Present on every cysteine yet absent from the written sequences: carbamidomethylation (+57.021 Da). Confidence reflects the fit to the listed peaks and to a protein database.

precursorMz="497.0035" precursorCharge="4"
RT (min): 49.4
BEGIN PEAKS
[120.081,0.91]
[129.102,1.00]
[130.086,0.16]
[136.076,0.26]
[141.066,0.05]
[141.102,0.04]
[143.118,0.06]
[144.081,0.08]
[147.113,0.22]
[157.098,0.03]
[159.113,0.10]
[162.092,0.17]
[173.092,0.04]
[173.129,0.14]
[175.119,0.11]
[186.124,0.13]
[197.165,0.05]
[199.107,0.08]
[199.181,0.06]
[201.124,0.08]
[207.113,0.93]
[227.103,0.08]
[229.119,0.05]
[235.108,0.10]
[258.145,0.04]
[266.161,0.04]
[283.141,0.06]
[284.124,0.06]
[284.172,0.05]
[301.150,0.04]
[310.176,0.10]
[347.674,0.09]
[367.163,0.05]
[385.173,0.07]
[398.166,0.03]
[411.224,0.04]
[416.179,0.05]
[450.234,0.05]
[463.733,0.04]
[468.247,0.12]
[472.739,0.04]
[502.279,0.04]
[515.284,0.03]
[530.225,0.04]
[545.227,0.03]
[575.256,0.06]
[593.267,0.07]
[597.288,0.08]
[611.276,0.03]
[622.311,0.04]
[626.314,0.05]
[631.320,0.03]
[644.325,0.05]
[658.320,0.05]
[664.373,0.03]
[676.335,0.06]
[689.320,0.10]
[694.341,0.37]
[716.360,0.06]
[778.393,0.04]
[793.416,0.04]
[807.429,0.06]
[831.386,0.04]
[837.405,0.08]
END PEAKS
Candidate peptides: {"SFDGKDETGKLLPEGTYK": 0.90}
Elemental formula: C88H137N21O31 | Calculated monoisotopic mass: 1983.9789 Da | Share of listed intensity explained: 69% | Bond coverage: 8 of 17 | Species: Treponema denticola | Residues whose order the peaks leave open: S1-F2, D3-L11
Assignments:
y1-H2O 129.102
a2 207.113
imm(F) 120.081
y6 694.341
imm(Y) 136.076
y1 147.113
y1-NH3 130.086
internal-GK 186.124
y4 468.247
y2 310.176
b2 235.108
y6++ 347.674
internal-PE-CO 199.107
y5 597.288
internal-PE 227.103
internal-PEGT 385.173
y7 807.429
internal-PEG 284.124
y6-H2O 676.335
internal-DGKD 416.179
y4-H2O 450.234
internal-DGK 301.150
y3 411.224

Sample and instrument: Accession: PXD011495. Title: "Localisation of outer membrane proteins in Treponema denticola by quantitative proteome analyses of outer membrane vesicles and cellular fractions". Source organism: Treponema denticola ATCC 35405. The sample: strain: ATCC 35405. Proteins were cut into peptides with trypsin. For these measurements the instrument was Q Exactive and fragmentation was done by HCD.